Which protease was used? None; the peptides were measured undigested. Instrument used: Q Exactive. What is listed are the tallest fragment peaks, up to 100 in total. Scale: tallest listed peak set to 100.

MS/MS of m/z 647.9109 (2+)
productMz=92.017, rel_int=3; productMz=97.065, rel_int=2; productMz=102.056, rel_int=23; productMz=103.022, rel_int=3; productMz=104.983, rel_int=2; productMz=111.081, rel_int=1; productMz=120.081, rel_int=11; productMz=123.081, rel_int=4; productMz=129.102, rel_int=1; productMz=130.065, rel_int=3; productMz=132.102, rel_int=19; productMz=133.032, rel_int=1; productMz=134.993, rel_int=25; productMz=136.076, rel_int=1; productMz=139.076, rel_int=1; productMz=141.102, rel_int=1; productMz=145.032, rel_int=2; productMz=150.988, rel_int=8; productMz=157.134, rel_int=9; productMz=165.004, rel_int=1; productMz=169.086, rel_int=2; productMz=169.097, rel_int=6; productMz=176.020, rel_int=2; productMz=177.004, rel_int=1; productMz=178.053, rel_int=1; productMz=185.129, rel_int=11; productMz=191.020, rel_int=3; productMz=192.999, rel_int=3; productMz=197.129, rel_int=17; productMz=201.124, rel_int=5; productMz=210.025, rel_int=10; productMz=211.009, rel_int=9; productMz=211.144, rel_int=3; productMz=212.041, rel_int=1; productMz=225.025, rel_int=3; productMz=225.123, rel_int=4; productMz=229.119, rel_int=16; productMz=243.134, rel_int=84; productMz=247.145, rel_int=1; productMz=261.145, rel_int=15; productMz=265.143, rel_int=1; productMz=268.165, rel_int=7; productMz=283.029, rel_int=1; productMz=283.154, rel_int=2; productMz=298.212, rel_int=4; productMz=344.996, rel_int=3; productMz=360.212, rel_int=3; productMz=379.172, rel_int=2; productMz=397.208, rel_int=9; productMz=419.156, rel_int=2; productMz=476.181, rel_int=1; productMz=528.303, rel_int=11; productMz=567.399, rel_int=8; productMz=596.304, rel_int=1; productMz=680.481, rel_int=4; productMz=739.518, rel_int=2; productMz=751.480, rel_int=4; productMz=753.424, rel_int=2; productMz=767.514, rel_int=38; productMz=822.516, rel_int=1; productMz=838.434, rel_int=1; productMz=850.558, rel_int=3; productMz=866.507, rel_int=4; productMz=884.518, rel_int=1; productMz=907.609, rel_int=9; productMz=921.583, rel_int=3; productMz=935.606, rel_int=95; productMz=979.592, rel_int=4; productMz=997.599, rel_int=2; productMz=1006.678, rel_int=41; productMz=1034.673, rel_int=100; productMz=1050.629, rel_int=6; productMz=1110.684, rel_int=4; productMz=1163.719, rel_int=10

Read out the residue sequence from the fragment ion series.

The 2+ precursor at m/z 647.9109 corresponds to a neutral mass of 1293.807 Da.

Stepping through the y ions from the C-terminus, beginning from water plus a proton (19.018):
y1 132.102: +113.084 = L/I
y2 261.145: +129.043 = E
y3 360.212: +99.067 = V
y5 528.303: +168.091 = a mass that would fit A + P
y(n) 884.518: +356.215 = a gap, left open
y(n) 997.599: +113.081 = L/I
y(n) 1110.684: +113.085 = L/I
Spacing between the final y ion and MH+: 184.13 = a mass that would fit A + L/I

Starting from a proton (1.007), the b series reads from the N-terminus:
b2 185.129: +184.122 = a mass that would fit A + L/I
b3 298.212: +113.083 = L/I
b5 567.399: +269.187 = a mass that would fit L/I + R
b6 680.481: +113.082 = L/I
b7 767.514: +87.033 = S
b9 935.606: +168.092 = a mass that would fit A + P
b10 1034.673: +99.067 = V
b11 1163.719: +129.046 = E
Delta (MH+ - H2O - last b): 113.08 = L/I

From b 567.399, y 884.518 and the neutral mass: 156.10 = R

Together the steps give [184.122 Da]LLRLS[168.092 Da]VEL, with each open stretch written as its mass. Mass does not tell L from I, so L stands for either.

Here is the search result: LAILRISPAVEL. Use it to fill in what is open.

- LA: calculated 184.121, observed 184.122
- PA: calculated 168.090, observed 168.092
The whole peptide comes to 1293.802 Da, against 1293.807 measured.

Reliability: almost certain, 99%
Interpreted peaks: immonium E (102.056) | y1 (132.102) | internal PA-CO (141.102) | a2 (157.134) | internal PA (169.097) | b2 (185.129) | internal IS (201.124) | internal VE (229.119) | y2-H2O (243.134) | y2 (261.145) | internal PAV (268.165) | b3 (298.212) | y3 (360.212) | internal PAVE (397.208) | y5 (528.303) | b5 (567.399) | b6 (680.481) | a7 (739.518) | b7 (767.514) | y8-H2O (866.507) | y8 (884.518) | a9 (907.609) | b9 (935.606) | y9-H2O (979.592) | y9 (997.599) | a10 (1006.678) | b10 (1034.673) | y10 (1110.684) | b11 (1163.719)